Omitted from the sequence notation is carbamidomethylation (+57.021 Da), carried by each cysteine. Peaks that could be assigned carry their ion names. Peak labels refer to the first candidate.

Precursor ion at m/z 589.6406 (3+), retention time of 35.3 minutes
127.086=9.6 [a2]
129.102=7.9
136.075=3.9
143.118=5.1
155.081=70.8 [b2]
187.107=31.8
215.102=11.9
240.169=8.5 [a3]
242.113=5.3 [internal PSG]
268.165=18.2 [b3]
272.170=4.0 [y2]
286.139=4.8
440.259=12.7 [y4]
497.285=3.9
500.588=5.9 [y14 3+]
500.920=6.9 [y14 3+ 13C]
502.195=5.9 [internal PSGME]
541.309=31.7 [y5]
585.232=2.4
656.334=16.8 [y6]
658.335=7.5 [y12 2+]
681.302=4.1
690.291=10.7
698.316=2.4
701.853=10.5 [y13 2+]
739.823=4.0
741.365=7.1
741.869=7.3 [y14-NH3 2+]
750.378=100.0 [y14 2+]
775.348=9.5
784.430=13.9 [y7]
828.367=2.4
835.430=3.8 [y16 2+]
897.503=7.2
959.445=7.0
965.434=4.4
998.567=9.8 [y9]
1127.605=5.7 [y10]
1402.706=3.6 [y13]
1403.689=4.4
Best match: PGIPSGMETLKN(deam)TPAPR
Assignment confidence: 0.99
Modifications: deamidation on N12; Source protein: Sulfotransferase 1A2 (SULT1A2, P50226); Taxon: Homo sapiens

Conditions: Sample origin: Homo sapiens. The fragmentation method was HCD.